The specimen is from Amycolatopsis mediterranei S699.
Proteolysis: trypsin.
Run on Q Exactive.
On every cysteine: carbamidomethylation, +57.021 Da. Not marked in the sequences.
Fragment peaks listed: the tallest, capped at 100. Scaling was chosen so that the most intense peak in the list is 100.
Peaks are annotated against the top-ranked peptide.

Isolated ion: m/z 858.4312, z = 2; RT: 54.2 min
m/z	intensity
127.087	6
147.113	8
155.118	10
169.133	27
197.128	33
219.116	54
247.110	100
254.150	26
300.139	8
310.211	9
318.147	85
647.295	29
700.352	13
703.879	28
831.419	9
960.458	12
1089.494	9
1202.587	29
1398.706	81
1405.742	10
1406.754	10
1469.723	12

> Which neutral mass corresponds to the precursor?
Applying (m/z − 1.00728) × 2 yields 1714.848 Da.

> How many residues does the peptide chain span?
The peptide has 16 residues.

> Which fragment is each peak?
[(247.110, "b_2+"), (318.147, "b_3+"), (1398.706, "y_13+"), (219.116, "a_2+"), (197.128, "internal-PV"), (1202.587, "y_11+"), (647.295, "y_6+"), (169.133, "internal-PV-CO"), (254.150, "b_3-CH4SO+"), (960.458, "y_9+"), (831.419, "y_8+"), (1089.494, "y_10+"), (310.211, "internal-PVL"), (147.113, "y_1+"), (300.139, "b_3-H2O+")]

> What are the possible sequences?
- M[+15.9949]VAPVLEEIAAENGEK (99%)